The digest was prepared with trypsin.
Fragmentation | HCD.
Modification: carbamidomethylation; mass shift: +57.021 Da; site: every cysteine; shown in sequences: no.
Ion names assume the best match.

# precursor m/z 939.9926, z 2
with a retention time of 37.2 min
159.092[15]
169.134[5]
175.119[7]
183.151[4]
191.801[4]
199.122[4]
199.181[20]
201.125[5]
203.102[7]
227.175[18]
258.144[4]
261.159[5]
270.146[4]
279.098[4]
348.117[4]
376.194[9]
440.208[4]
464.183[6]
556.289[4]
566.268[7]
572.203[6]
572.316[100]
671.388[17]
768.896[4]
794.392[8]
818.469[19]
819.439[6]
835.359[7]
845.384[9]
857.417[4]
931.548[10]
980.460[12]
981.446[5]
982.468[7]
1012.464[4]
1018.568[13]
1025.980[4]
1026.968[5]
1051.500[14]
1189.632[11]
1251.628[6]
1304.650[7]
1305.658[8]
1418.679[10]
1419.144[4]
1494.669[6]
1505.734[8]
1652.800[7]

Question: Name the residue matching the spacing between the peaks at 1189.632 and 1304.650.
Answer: Gap 115.018: aspartate (D), residue mass 115.027.

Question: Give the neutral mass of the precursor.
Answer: 1877.971 Da, the result of (m/z minus 1.00728) times 2.

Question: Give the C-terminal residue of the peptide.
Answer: R, arginine.

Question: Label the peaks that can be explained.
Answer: 175.119 is y_1, 199.181 is a_2, 201.125 is int SL, 227.175 is b_2, 261.159 is int LF, 376.194 is y_3, 572.316 is y_5, 671.388 is y_6, 1018.568 is y_9, 1189.632 is y_11, 1304.650 is y_12, 1305.658 is y_12 isotope, 1505.734 is y_14, 1652.800 is y_15

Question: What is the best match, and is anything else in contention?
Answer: ILFSNDGNSLFVPVSNR
Match probability: 99%